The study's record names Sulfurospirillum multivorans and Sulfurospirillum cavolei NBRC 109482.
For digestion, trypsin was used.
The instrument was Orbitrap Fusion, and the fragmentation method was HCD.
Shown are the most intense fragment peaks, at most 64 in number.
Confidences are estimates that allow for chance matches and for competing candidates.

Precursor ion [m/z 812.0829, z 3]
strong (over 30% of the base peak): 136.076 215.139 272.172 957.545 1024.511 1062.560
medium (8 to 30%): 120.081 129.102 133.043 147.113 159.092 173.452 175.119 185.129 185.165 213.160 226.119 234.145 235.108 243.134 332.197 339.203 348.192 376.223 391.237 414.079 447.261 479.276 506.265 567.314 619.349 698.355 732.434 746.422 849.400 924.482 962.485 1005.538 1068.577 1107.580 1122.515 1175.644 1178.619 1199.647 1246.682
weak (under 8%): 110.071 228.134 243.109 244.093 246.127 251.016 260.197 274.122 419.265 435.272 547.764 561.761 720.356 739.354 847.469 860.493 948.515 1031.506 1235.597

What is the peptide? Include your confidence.
LEEGKYELC(cam)INQPQILDMLK (0.99)

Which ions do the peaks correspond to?
147.113,y1
260.197,y2
391.237,y3
506.265,y4
619.349,y5
732.434,y6
860.493,y7
957.545,y8
479.276,y8^2
1199.647,y10
243.134,b2
720.356,b6
849.400,b7
962.485,b8
1122.515,b9
561.761,b9^2
1235.597,b10
739.354,b12^2
129.102,y1-H2O
1068.577,y9-NH3
215.139,a2
226.119,internal QP
228.134,internal IN
243.109,internal NQ
246.127,internal LC(cam)-CO
274.122,internal LC(cam)
339.203,internal PQI
567.314,internal PQILD
698.355,internal PQILDM
133.043,immonium C(cam)
136.076,immonium Y
Looks chimeric with: VIYAIGGTTPVDFLR, charge 2, m/z 811.45; its peaks: y1 175.119, b2 213.160, b3 376.223, y3 435.272, b4 447.261, y6 746.422, y7 847.469, y8 948.515, y9 1005.538, y10 1062.560, y11 1175.644, y12 1246.682